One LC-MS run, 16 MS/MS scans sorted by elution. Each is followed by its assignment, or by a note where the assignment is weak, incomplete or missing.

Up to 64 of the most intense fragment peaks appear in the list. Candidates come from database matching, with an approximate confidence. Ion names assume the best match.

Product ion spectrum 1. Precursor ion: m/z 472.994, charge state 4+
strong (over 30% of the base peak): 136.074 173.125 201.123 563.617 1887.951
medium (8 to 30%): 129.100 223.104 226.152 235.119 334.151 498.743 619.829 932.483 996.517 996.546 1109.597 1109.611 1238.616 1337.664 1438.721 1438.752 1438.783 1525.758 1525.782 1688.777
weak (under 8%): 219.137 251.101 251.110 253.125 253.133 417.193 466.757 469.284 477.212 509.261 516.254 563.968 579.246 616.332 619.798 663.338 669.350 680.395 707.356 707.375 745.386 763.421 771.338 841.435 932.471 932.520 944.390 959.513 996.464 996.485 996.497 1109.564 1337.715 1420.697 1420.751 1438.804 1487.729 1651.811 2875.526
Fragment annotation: {"253.133": "y2", "771.338": "y6", "996.497": "y8", "498.743": "y8^2", "1109.564": "y9", "1238.616": "y10", "619.829": "y10^2", "1337.664": "y11", "669.350": "y11^2", "1438.721": "y12", "1525.758": "y13", "509.261": "y13^3", "1688.777": "y14", "563.617": "y14^3", "201.123": "b2", "235.119": "y2-18", "579.246": "y5-64", "932.483": "y8-64", "466.757": "y8-64^2", "1420.751": "y12-18", "173.125": "a2", "223.104": "internal-YS-28", "226.152": "internal-PK", "251.101": "internal-YS", "417.193": "internal-STVE", "136.074": "immonium Y"}
Best match: TVYSTVEIPKKM(+15.99)ENPH
Confidence: near certain
PTMs: oxidation on M12; Elemental formula: C83H133N21O27S; Calculated monoisotopic mass: 1887.9400 Da; Species: Homo sapiens

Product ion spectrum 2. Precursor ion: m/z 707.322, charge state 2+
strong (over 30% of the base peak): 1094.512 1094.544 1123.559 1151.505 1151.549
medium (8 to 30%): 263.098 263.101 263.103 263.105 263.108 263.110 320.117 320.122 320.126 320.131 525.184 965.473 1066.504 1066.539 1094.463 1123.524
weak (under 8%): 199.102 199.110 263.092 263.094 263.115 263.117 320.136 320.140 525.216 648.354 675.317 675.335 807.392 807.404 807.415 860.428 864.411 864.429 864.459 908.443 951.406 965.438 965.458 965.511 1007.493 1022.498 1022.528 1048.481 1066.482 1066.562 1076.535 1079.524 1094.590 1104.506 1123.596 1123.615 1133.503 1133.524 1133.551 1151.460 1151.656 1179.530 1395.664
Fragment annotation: {"320.126": "y3", "1179.530": "y11", "807.404": "b7", "908.443": "b8", "965.473": "b9", "1094.512": "b10", "675.335": "b6-17", "1066.504": "a10", "675.317": "precursor-64^2"}
Best match: SFTVRTDTGEPM(+15.99)G
Confidence: toss-up
Other possibilities: GSFTVRTDTGEPM(+15.99), toss-up
Different peptides fit this precursor.

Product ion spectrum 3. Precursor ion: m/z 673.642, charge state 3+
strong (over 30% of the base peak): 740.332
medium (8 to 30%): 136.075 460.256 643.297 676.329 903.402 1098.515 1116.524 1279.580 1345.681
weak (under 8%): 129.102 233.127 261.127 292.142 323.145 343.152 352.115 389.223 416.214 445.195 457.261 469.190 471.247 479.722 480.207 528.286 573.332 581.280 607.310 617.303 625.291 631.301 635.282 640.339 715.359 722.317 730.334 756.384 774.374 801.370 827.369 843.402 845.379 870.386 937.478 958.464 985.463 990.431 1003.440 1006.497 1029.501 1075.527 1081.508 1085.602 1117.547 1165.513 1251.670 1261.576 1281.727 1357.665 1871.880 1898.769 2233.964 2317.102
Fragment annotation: {"352.115": "y3", "480.207": "y4", "643.297": "y5", "740.332": "y6", "903.402": "y7", "990.431": "y8", "343.152": "b3", "471.247": "b4", "528.286": "b5", "756.384": "b7", "843.402": "b8", "958.464": "b9", "479.722": "b9^2", "1029.501": "b10", "1116.524": "b11", "1279.580": "b12", "416.214": "y4-64", "676.329": "y6-64", "722.317": "y6-18", "1098.515": "b11-18", "1261.576": "b12-18", "631.301": "b12-18^2", "233.127": "internal-YP-28", "261.127": "internal-YP", "389.223": "internal-PYK", "460.256": "internal-PYKA", "136.075": "immonium Y"}
Best match: IDNKGIDSDASYPYKAM(+15.99)D
Confidence: near certain
PTMs: oxidation on M17; Elemental formula: C86H131N21O33S; Calculated monoisotopic mass: 2017.8939 Da; Species: Homo sapiens

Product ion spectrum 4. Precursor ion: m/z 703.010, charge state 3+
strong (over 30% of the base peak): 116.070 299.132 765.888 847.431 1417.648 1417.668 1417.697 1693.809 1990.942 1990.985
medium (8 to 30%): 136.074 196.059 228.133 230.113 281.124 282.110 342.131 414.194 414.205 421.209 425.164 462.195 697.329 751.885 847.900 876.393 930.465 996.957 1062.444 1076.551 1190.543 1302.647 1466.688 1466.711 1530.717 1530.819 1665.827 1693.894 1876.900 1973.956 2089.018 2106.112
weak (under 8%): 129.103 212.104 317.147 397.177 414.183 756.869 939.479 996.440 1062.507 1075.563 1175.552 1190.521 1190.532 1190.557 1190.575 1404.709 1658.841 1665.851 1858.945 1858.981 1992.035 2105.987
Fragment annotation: {"116.070": "y1", "230.113": "y2", "317.147": "y3", "414.194": "y4", "847.900": "y14^2", "876.393": "y15^2", "228.133": "b2", "1076.551": "b9", "1302.647": "b11", "1417.668": "b12", "1530.717": "b13", "765.888": "b13^2", "1693.809": "b14", "847.431": "b14^2", "939.479": "b16^2", "996.440": "b17^2", "212.104": "y2-18", "299.132": "y3-18", "397.177": "y4-17", "1990.942": "y17-17", "756.869": "b13-18^2", "930.465": "b16-18^2", "1973.956": "b17-18", "1665.827": "a14", "697.329": "precursor-17^3", "342.131": "internal-PED", "462.195": "internal-YPSN", "136.074": "immonium Y", "996.957": "b17^2 iso1"}
Best match: VQKGEYRTNPEDIYPSNP
Confidence: near certain
PTMs: none; Elemental formula: C92H139N25O32; Calculated monoisotopic mass: 2106.0018 Da; Species: Homo sapiens

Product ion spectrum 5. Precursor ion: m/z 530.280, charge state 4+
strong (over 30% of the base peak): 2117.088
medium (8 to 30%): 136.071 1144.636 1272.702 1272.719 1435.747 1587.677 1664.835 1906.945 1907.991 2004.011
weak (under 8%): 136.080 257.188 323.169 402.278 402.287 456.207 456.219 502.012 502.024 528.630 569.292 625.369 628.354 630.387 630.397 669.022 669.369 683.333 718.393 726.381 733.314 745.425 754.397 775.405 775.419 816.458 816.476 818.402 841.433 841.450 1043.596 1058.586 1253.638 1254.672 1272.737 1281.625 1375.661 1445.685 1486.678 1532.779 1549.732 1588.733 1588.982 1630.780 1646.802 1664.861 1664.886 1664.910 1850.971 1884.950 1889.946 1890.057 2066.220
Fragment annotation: {"402.278": "y3", "630.397": "y5", "745.425": "y6", "816.458": "y7", "1043.596": "y9", "1144.636": "y10", "1272.702": "y11", "1435.747": "y12", "718.393": "y12^2", "775.405": "y13^2", "1664.835": "y14", "1850.971": "y16", "1907.991": "y17", "669.022": "y18^3", "502.012": "y18^4", "569.292": "b6", "683.333": "b7", "1254.672": "y11-18", "628.354": "y11-17^2", "1532.779": "y13-17", "1646.802": "y14-18", "1889.946": "y17-18", "456.207": "internal-PGSVD"}
Best match: IPGSVDNYQTARADVEKVR
Confidence: near certain
PTMs: none; Elemental formula: C90H148N28O31; Calculated monoisotopic mass: 2117.0865 Da; Species: Homo sapiens

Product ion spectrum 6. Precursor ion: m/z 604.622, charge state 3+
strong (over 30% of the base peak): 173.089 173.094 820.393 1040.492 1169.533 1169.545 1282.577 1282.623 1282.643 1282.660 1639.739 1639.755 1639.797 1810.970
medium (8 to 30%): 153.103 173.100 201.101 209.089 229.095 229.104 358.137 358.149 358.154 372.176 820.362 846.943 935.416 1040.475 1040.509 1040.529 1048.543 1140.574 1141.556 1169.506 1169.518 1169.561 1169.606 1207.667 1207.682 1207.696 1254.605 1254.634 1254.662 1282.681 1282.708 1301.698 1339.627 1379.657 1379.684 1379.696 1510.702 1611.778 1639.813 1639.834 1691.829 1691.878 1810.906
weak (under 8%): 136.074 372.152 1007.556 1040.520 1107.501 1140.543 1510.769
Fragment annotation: {"173.094": "y2", "372.176": "b3", "1040.492": "b9", "1169.533": "b10", "1282.623": "b11", "1379.657": "b12", "1510.702": "b13", "1639.755": "b14", "820.393": "b14^2", "1254.634": "a11", "1611.778": "a14", "358.149": "internal-PME", "136.074": "immonium Y"}
Best match: YAHQPRTADEIPMEPG
Confidence: very likely
PTMs: none; Elemental formula: C78H118N22O26S; Calculated monoisotopic mass: 1810.8308 Da; Species: Homo sapiens

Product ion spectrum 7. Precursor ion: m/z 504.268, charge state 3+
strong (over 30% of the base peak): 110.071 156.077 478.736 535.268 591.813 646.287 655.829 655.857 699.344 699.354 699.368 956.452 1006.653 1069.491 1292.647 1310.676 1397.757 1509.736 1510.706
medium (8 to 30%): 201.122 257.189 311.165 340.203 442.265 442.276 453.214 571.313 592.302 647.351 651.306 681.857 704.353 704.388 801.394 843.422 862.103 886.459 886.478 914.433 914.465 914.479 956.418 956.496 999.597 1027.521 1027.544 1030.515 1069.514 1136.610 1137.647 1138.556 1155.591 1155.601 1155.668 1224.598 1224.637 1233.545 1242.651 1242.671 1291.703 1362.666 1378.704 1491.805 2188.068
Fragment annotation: {"156.077": "y1", "340.203": "y3", "956.452": "y8", "478.736": "y8^2", "1069.514": "y9", "535.268": "y9^2", "591.813": "y10^2", "1310.676": "y11", "655.829": "y11^2", "1397.757": "y12", "699.354": "y12^2", "201.122": "b2", "442.265": "b4", "1292.647": "y11-18", "647.351": "y11-17^2", "311.165": "b3-18", "110.071": "immonium H"}
Best match: LSQILSDREEIAH
Confidence: near certain
PTMs: none; Elemental formula: C64H107N19O23; Calculated monoisotopic mass: 1509.7787 Da; Species: Homo sapiens

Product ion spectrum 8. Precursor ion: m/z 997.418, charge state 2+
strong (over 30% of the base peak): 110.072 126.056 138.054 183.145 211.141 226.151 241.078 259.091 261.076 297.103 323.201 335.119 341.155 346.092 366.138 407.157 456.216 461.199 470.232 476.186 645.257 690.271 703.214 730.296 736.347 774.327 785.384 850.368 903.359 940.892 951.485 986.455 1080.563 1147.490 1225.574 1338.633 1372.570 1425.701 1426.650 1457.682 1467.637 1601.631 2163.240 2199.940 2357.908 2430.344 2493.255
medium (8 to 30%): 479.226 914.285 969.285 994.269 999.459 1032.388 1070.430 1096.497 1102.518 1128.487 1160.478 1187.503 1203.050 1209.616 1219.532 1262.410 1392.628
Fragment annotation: {"297.103": "y2", "914.285": "y7", "940.892": "y16^2", "211.141": "b2", "951.485": "b9", "1080.563": "b10", "1209.616": "b11", "1338.633": "b12", "1467.637": "b13", "183.145": "a2"}
Best match: LPPKPGTMEEEEEDDDY
Confidence: near certain
PTMs: none; Elemental formula: C84H124N18O36S; Calculated monoisotopic mass: 1992.8146 Da; Species: Homo sapiens

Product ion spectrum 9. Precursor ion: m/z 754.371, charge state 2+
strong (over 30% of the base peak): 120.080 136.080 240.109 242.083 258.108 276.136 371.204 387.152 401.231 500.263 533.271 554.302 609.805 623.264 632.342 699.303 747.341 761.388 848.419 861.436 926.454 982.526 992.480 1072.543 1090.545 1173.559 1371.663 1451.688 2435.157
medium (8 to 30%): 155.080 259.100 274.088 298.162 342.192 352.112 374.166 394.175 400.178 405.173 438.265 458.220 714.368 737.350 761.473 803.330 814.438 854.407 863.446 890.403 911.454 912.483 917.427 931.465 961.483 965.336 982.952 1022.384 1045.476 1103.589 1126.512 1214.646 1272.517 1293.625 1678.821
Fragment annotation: {"747.341": "y7", "1103.589": "y10", "276.136": "b2", "405.173": "b3", "533.271": "b4", "632.342": "b5", "761.388": "b6", "848.419": "b7", "961.483": "b8", "1090.545": "b9", "609.805": "b10^2", "400.178": "y4-18", "1072.543": "b9-18", "387.152": "internal-EQE", "458.220": "internal-SLEQ", "120.080": "immonium F"}
Best match: FQEKVESLEQEAA
Confidence: near certain
PTMs: none; Elemental formula: C65H102N16O25; Calculated monoisotopic mass: 1506.7202 Da; Species: Homo sapiens

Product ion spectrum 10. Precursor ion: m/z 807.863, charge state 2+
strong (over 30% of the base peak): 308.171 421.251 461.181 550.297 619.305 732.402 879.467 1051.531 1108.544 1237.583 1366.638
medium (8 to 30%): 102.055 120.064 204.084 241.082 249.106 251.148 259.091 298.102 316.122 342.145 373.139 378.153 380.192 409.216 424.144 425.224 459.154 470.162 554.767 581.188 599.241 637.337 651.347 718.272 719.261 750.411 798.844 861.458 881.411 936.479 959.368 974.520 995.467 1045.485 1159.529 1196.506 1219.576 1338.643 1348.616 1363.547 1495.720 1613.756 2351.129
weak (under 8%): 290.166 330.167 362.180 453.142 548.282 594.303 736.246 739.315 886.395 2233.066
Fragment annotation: {"120.064": "y1", "249.106": "y2", "378.153": "y3", "736.246": "y7", "308.171": "b3", "421.251": "b4", "550.297": "b5", "637.337": "b6", "750.411": "b7", "879.467": "b8", "936.479": "b9", "1051.531": "b10", "1108.544": "b11", "554.767": "b11^2", "1237.583": "b12", "619.305": "b12^2", "1366.638": "b13", "102.055": "y1-18", "718.272": "y7-18", "290.166": "b3-18", "732.402": "b7-18", "861.458": "b8-18", "1219.576": "b12-18", "1348.616": "b13-18", "739.315": "b14-18^2", "798.844": "precursor-18^2", "241.082": "internal-EE-18", "251.148": "internal-HL", "259.091": "internal-EE", "330.167": "internal-LES", "362.180": "internal-HLE-18", "380.192": "internal-HLE"}
Best match: AVHLESLEGDGEEET
Confidence: near certain
PTMs: none; Elemental formula: C66H103N17O30; Calculated monoisotopic mass: 1613.7057 Da; Species: Homo sapiens

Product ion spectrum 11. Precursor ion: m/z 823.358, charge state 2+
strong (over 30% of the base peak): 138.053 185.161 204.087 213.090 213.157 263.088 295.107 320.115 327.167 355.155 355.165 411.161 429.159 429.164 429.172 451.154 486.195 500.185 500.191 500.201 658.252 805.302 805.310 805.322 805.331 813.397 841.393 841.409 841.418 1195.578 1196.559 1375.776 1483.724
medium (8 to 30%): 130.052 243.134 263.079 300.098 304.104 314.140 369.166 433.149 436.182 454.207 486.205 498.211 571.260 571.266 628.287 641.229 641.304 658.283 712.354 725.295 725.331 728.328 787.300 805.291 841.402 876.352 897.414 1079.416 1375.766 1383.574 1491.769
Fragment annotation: {"263.088": "y2", "320.115": "y3", "451.154": "y4", "805.302": "y7", "876.352": "y8", "213.157": "b2", "841.393": "b8", "1195.578": "b11", "1383.574": "b13", "130.052": "y1-18", "433.149": "y4-18", "787.300": "y7-18", "185.161": "a2", "813.397": "a8", "314.140": "internal-PDT", "355.165": "internal-PQE", "429.164": "internal-PDTD", "486.205": "internal-PQEM", "500.201": "internal-PDTDA", "658.252": "internal-PQEMGD"}
Best match: VIEPDTDAPQEMGDE
Confidence: very likely
PTMs: none; Elemental formula: C67H104N16O30S; Calculated monoisotopic mass: 1644.6825 Da

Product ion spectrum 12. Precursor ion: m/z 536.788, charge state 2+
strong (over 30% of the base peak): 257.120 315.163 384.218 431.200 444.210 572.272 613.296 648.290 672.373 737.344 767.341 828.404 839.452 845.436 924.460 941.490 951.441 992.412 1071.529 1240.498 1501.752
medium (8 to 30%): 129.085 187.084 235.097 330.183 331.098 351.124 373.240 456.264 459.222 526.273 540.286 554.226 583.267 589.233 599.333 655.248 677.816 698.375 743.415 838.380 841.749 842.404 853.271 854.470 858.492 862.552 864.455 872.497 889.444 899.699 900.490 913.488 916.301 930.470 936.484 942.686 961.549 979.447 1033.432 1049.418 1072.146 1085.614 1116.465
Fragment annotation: nothing assigned
Best match: unassigned

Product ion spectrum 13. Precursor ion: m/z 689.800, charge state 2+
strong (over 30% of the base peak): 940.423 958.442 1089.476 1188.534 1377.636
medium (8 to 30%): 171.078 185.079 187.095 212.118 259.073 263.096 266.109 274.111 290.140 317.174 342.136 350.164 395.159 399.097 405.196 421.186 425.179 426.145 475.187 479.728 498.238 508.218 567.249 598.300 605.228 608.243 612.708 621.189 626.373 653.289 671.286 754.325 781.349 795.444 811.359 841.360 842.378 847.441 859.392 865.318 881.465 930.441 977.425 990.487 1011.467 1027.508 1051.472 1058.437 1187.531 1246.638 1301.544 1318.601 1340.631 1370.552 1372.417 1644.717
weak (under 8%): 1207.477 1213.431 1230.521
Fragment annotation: {"290.140": "y3", "421.186": "b4", "508.218": "b5", "671.286": "b6", "859.392": "b8", "958.442": "b9", "479.728": "b9^2", "1089.476": "b10", "1188.534": "b11", "266.109": "b3-18", "653.289": "b6-18", "754.325": "b7-18", "841.360": "b8-18", "940.423": "b9-18", "930.441": "a9"}
Best match: DPAHSYTSVMVDG
Confidence: near certain
PTMs: none; Elemental formula: C58H87N15O22S; Calculated monoisotopic mass: 1377.5871 Da; Species: Homo sapiens

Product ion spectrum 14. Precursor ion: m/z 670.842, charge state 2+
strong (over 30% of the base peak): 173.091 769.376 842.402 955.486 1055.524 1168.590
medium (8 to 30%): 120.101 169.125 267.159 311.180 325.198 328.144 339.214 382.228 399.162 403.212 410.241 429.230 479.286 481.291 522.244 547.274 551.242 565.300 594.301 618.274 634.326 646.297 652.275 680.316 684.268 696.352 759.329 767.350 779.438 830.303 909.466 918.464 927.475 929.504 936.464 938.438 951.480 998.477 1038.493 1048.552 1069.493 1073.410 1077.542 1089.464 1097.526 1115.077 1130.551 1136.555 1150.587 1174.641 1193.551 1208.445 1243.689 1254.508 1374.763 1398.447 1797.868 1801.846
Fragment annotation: {"173.091": "y2", "759.329": "y8", "311.180": "b3", "410.241": "b4", "481.291": "b5", "927.475": "b9", "998.477": "b10", "1055.524": "b11", "1168.590": "b12", "842.402": "y9-18", "565.300": "b6-17", "909.466": "b9-18", "1038.493": "b11-17", "1150.587": "b12-18"}
Best match: VNPVATEDTAGLPG
Confidence: near certain
PTMs: none; Elemental formula: C57H93N15O22; Calculated monoisotopic mass: 1339.6620 Da; Species: Homo sapiens

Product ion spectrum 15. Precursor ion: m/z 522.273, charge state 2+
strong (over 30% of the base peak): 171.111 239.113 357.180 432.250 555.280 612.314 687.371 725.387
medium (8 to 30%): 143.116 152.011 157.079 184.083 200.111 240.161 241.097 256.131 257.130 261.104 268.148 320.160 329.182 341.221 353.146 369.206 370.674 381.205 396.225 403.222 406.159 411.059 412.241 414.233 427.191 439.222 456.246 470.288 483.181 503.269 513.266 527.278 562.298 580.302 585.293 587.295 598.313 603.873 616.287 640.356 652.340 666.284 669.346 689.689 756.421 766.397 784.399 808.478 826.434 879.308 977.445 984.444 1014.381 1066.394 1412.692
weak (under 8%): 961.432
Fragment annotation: {"432.250": "y4", "687.371": "y7", "171.111": "b2", "357.180": "b4", "612.314": "b7", "725.387": "b8", "826.434": "b9", "414.233": "y4-18", "669.346": "y7-18", "784.399": "y8-18", "143.116": "a2", "329.182": "a4", "513.266": "precursor-18^2", "256.131": "internal-PSA", "257.130": "internal-PSA iso1"}
Best match: GLADPSALTQA
Confidence: very likely
PTMs: none; Elemental formula: C44H74N12O17; Calculated monoisotopic mass: 1042.5295 Da; Species: Homo sapiens

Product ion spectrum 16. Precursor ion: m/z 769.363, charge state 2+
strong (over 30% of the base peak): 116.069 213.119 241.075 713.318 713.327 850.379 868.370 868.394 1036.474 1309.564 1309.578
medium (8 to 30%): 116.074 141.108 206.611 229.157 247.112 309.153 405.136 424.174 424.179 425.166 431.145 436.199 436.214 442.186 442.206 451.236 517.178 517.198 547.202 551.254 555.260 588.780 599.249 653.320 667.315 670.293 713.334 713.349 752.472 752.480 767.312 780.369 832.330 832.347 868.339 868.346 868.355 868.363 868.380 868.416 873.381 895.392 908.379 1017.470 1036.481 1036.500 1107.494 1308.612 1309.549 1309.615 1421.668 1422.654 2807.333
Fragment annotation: {"116.069": "y1", "229.157": "y2", "551.254": "b6", "767.312": "b8", "868.370": "b9", "1036.474": "b11", "1107.494": "b12", "1309.549": "b14", "1422.654": "b15", "555.260": "y6-18", "436.199": "b5-18", "850.379": "b9-18", "436.214": "internal-PPSGP"}
Best match: DPPSGPDTTPAASDLP
Confidence: very likely
PTMs: none; Elemental formula: C65H100N16O27; Calculated monoisotopic mass: 1536.6944 Da; Species: Homo sapiens

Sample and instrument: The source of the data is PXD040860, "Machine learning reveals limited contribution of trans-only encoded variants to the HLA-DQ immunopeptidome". The sample under study is from Homo sapiens. Sample details: run type: fraction series; strain: IHW09093; material: HLA-homozygous B lymphoblastoid cells; medium: RPMI with 15% fetal bovine serum and sodium pyruvate; extract: HLA-DQ-bound peptides (SPVL3 antibody affinity eluate); fraction: RP-HPLC fraction 19. No protease step here; the peptides were measured undigested. Mass spectrometer used: TripleTOF 5600.